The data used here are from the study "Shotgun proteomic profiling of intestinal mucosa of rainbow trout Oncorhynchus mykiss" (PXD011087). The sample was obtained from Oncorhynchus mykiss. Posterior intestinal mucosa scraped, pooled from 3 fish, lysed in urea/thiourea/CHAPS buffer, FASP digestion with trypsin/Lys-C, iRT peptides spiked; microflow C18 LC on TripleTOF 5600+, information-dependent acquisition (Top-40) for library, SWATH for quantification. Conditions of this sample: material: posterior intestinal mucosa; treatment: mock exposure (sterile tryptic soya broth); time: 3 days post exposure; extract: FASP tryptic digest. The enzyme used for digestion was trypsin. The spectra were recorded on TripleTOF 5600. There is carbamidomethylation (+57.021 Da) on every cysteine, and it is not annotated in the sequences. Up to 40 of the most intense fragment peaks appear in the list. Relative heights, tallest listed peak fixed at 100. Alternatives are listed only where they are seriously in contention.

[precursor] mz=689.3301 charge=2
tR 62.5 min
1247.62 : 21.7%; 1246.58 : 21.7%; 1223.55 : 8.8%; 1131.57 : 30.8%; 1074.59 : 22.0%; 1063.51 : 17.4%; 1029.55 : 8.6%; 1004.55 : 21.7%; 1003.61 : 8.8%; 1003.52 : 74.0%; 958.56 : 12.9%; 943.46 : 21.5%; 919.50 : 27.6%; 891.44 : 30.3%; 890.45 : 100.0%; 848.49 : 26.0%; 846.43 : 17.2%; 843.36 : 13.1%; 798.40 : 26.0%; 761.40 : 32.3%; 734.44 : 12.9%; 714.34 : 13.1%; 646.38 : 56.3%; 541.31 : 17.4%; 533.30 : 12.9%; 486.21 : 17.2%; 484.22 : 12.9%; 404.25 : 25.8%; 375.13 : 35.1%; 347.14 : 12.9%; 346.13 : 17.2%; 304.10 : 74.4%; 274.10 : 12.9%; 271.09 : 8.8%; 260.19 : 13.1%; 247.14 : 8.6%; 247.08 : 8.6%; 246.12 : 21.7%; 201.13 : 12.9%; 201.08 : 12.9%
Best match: MDGALEDLEGSLK (confident, 99%)
Mass error: -2.7 ppm
Intensity explained: 51%
Bond coverage: 9 of 12
Organism: Oncorhynchus mykiss
Observed mass: 1376.646 Da
Ion assignments:
1247.62 : 21.7% "n/a"; 1246.58 : 21.7% "n/a"; 1223.55 : 8.8% "n/a"; 1131.57 : 30.8% "y11"; 1074.59 : 22.0% "n/a"; 1063.51 : 17.4% "n/a"; 1029.55 : 8.6% "n/a"; 1004.55 : 21.7% "n/a"; 1003.61 : 8.8% "n/a"; 1003.52 : 74.0% "y9"; 958.56 : 12.9% "n/a"; 943.46 : 21.5% "n/a"; 919.50 : 27.6% "n/a"; 891.44 : 30.3% "n/a"; 890.45 : 100.0% "y8"; 848.49 : 26.0% "n/a"; 846.43 : 17.2% "n/a"; 843.36 : 13.1% "n/a"; 798.40 : 26.0% "n/a"; 761.40 : 32.3% "y7"; 734.44 : 12.9% "n/a"; 714.34 : 13.1% "n/a"; 646.38 : 56.3% "y6"; 541.31 : 17.4% "n/a"; 533.30 : 12.9% "y5"; 486.21 : 17.2% "n/a"; 484.22 : 12.9% "n/a"; 404.25 : 25.8% "y4"; 375.13 : 35.1% "b4"; 347.14 : 12.9% "a4"; 346.13 : 17.2% "n/a"; 304.10 : 74.4% "b3"; 274.10 : 12.9% "int EGS"; 271.09 : 8.8% "n/a"; 260.19 : 13.1% "y2"; 247.14 : 8.6% "n/a"; 247.08 : 8.6% "b2"; 246.12 : 21.7% "n/a"; 201.13 : 12.9% "n/a"; 201.08 : 12.9% "n/a"